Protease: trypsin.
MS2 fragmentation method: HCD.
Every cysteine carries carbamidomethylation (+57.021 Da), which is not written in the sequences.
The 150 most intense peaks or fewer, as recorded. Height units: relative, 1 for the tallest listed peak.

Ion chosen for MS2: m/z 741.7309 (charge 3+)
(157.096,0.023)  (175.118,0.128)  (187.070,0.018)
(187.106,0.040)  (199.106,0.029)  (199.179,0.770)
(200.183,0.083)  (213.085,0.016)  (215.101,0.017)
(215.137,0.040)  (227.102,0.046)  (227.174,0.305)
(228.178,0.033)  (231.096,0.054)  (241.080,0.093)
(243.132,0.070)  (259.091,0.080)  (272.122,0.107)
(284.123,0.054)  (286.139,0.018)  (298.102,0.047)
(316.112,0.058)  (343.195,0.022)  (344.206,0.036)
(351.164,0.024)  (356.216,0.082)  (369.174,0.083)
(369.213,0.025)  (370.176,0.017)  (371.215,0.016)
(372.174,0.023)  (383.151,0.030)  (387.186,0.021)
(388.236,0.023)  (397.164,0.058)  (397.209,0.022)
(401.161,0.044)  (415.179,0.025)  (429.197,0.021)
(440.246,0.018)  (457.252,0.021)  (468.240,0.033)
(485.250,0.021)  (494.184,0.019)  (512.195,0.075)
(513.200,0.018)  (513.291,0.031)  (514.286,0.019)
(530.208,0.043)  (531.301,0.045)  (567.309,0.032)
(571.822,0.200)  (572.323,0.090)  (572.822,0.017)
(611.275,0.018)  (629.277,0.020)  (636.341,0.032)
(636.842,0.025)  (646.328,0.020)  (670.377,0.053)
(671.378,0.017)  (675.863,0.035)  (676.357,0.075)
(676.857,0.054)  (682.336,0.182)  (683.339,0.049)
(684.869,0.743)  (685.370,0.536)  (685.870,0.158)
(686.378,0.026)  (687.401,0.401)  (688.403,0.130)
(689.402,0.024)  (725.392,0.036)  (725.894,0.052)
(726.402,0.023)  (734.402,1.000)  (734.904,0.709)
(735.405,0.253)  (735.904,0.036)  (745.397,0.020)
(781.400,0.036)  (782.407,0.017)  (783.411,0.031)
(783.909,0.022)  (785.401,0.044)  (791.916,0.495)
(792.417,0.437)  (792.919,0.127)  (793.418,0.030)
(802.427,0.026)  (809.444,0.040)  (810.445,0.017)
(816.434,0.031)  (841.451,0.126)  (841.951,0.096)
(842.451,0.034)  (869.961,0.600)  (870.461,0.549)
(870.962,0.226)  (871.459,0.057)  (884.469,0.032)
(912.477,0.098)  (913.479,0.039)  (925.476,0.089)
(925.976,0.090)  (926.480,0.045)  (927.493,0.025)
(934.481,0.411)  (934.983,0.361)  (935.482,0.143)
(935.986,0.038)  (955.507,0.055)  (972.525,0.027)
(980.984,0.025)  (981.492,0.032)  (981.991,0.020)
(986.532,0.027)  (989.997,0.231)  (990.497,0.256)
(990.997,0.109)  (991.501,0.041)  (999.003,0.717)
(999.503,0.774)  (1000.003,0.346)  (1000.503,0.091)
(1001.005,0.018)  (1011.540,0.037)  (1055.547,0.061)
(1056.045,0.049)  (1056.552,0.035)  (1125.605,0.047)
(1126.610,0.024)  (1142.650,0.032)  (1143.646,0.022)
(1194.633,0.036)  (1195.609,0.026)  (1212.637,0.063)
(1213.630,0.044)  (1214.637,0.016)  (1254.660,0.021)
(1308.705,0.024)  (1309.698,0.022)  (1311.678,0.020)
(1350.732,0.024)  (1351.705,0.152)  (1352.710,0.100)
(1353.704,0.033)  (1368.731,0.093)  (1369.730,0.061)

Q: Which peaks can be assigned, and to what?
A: y1 = 175.118 | y3 = 388.236 | y5 = 687.401 | y5^2 = 344.206 | y6 = 802.427 | y8 = 972.525 | y10^2 = 571.822 | y11^2 = 636.341 | y12 = 1368.731 | y12^2 = 684.869 | y13^2 = 734.402 | y14^2 = 791.916 | y15^2 = 841.451 | y16^2 = 869.961 | y17^2 = 934.481 | y18^2 = 999.003 | y19^2 = 1055.547 | b2 = 227.174 | b3 = 356.216 | y3-NH3 = 371.215 | y5-NH3 = 670.377 | y6-NH3 = 785.401 | y7-NH3 = 884.469 | y8-NH3 = 955.507 | y10-NH3 = 1125.605 | y11-NH3 = 1254.660 | y12-NH3 = 1351.705 | y12-H2O^2 = 675.863 | y12-NH3^2 = 676.357 | y13-H2O^2 = 725.392 | y13-NH3^2 = 725.894 | y17-H2O^2 = 925.476 | y18-H2O^2 = 989.997 | a2 = 199.179 | int(GV) = 157.096 | int(EG) = 187.070 | int(VD-CO) = 187.106 | int(PE-CO) = 199.106 | int(VD) = 215.101 | int(IE-CO) = 215.137 | int(PE) = 227.102 | int(EE-CO) = 231.096 | int(EE-H2O) = 241.080 | int(IE) = 243.132 | int(EE) = 259.091 | int(GVD) = 272.122 | int(PEG) = 284.123 | int(EGV) = 286.139 | int(EEG-H2O) = 298.102 | int(EEG) = 316.112 | int(IEE) = 372.174 | int(PEGL) = 397.209 | int(EGVD) = 401.161 | int(EEGV) = 415.179 | int(IEEG) = 429.197 | int(PEGLA) = 468.240 | int(WIGR) = 513.291 | int(PEGLAV) = 567.309 | a2 13C = 200.183 | b2 13C = 228.178 | y10^2 13C = 572.323 | y10^2 13C2 = 572.822 | y11^2 13C = 636.842 | y5-NH3 13C = 671.378 | y12-NH3^2 13C = 676.857 | y12^2 13C = 685.370 | y12^2 13C2 = 685.870 | y12^2 13C3 = 686.378 | y5 13C = 688.403 | y5 13C2 = 689.402 | y13-NH3^2 13C = 726.402 | y13^2 13C = 734.904 | y13^2 13C2 = 735.405 | y13^2 13C3 = 735.904 | y14^2 13C = 792.417 | y14^2 13C2 = 792.919 | y14^2 13C3 = 793.418 | y15^2 13C = 841.951 | y15^2 13C2 = 842.451 | y16^2 13C = 870.461 | y16^2 13C2 = 870.962 | y16^2 13C3 = 871.459 | y17-H2O^2 13C = 925.976 | y17-H2O^2 13C2 = 926.480 | y17^2 13C = 934.983 | y17^2 13C2 = 935.482 | y17^2 13C3 = 935.986 | y18-H2O^2 13C = 990.497 | y18-H2O^2 13C2 = 990.997 | y18-H2O^2 13C3 = 991.501 | y18^2 13C = 999.503 | y18^2 13C2 = 1000.003 | y18^2 13C3 = 1000.503 | y19^2 13C = 1056.045 | y19^2 13C2 = 1056.552 | y10-NH3 13C = 1126.610 | y12-NH3 13C = 1352.710 | y12-NH3 13C2 = 1353.704 | y12 13C = 1369.730

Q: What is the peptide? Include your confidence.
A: LIEEGVDVPEGLAVDWIGRR
Confidence: very high, 99%

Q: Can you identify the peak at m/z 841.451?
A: The ion at m/z 841.451 is y15^2, corresponding to the last 15 residues (VDVPEGLAVDWIGRR), charge 2+.

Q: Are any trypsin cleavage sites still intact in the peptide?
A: 1, C-terminal to R19.